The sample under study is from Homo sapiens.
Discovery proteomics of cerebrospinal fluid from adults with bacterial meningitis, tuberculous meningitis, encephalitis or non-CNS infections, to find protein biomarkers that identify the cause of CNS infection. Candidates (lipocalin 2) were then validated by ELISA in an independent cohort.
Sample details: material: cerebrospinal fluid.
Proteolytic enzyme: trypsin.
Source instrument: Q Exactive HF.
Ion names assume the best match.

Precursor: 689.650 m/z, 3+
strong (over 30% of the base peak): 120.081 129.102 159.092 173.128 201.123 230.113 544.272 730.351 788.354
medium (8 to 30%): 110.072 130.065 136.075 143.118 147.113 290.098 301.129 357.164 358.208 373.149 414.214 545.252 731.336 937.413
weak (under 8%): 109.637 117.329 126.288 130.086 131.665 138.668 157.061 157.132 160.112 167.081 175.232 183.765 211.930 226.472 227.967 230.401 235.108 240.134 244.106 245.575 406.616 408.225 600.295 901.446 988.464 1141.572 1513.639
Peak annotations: H immonium = 110.07 | F immonium = 120.08 | Y immonium = 136.08 | W immonium = 159.09 | int LS-CO = 173.13 | int LS = 201.12 | y2 = 230.11 | int WG = 244.11 | int SSD = 290.10 | b2 = 301.13 | b5-H2O²⁺ = 357.16 | y3 = 358.21 | int WGE = 373.15 | b3 = 414.21 | y5 = 544.27 | b4 = 545.25 | y6 = 730.35 | b5 = 731.34 | b6 = 788.35 | b7 = 901.45 | b8 = 988.46
Possible peptides:
1. HYLMWGLSSDFWGEKPN	0.99
Theoretical neutral mass: 2065.9356 Da; Explained intensity: 69%; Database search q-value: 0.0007; Source protein: Complement C3 (C3, P01024); Residues: 1601-1617; Species: Homo sapiens; Measured neutral mass: 2065.928 Da